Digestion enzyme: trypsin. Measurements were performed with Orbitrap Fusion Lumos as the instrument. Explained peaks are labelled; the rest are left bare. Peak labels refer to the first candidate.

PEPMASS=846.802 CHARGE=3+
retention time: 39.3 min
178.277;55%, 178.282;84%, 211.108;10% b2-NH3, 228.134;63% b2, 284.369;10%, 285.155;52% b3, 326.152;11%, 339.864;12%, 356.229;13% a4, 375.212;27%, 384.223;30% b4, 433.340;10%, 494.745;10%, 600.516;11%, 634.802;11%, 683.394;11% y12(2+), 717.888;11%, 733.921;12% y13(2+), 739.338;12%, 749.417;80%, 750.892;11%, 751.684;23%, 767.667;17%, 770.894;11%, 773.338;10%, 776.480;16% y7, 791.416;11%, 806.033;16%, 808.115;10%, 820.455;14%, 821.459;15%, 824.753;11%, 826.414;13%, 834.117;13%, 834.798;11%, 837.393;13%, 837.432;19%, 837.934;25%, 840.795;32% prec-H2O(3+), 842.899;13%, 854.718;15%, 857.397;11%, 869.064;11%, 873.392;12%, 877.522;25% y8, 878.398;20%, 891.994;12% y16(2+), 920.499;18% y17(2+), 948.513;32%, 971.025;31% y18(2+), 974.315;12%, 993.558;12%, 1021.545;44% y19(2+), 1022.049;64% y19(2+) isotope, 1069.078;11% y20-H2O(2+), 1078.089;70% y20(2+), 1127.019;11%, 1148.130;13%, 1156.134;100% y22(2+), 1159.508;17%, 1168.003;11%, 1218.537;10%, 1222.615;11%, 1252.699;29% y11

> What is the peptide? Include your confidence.
VQGVLTTGTSQTIFIDTPGIHKPK [confident]

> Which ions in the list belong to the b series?
b2, b3 and b4.